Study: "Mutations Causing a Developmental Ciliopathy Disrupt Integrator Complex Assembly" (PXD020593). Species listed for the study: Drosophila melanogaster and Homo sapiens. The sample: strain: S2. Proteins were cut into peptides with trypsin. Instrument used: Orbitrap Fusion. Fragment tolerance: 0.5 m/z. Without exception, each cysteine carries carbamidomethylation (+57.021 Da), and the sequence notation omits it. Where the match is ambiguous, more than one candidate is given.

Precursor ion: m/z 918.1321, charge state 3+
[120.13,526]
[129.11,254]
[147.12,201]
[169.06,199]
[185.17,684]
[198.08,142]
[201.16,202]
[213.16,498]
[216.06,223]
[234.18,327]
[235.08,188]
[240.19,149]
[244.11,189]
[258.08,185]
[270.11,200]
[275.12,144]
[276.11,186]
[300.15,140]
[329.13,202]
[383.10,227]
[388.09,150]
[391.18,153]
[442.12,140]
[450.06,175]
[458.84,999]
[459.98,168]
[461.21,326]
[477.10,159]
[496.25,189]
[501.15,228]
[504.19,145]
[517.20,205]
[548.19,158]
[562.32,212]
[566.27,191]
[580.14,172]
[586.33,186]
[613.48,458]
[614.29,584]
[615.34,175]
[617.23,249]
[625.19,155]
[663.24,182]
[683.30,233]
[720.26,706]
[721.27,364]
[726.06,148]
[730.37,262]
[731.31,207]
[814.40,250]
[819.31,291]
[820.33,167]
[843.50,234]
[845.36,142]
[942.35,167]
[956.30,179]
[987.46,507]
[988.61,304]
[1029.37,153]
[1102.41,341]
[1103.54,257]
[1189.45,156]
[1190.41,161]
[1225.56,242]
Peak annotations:
- y1, 147.12
- y2, 234.18
- y4, 461.21
- y5, 562.32
- y6, 663.24
- y7, 720.26
- y8, 819.31
- y9^2, 458.84
- y10, 987.46
- y11, 1102.41
- y12, 1189.45
- b2, 244.11
- b5, 501.15
- b6, 614.29
- b8, 814.40
- b9, 942.35
- b10, 1029.37
- b7-18, 683.30
- a2 or y2-18, 216.06
- immonium F, 120.13
- b6 M+1, 615.34
- y7 M+1, 721.27
- y8 M+1, 820.33
- y10 M+1, 988.61
- y11 M+1, 1103.54
Candidate: N(+0.98)KGTVISLQSFLCNSDAPVGTTQVSK [0.95]
Mods: deamidation on N1 | Formula: C117H194N32O42S | Calculated mass: 2751.3749 Da | Mass error: -0.2 ppm | Explained intensity: 50% | Bond coverage: 17 of 25 | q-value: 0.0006 | Species: Drosophila melanogaster